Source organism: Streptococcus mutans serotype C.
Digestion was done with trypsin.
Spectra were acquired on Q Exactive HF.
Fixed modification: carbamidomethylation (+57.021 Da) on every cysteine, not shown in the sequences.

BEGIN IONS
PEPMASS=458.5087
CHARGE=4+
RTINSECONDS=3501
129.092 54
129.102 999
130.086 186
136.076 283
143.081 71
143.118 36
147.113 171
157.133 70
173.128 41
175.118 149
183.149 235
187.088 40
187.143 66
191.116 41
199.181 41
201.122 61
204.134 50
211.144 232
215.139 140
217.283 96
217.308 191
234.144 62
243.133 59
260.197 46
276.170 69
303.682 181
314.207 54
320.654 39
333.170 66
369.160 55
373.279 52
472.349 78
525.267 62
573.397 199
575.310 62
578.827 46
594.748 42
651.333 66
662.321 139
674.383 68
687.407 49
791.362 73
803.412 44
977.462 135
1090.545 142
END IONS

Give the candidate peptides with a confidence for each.
AALFKPLISVEHYQSK - 99%

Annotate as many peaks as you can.
y1-H2O	129.102
y1-NH3	130.086
Y immonium	136.076
b2	143.081
y1	147.113
y2	234.144
int. LIS	314.207
y4	525.267
y5	662.321
y6	791.362
y8	977.462
y9	1090.545

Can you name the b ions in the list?
b2.

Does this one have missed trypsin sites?
No site was missed.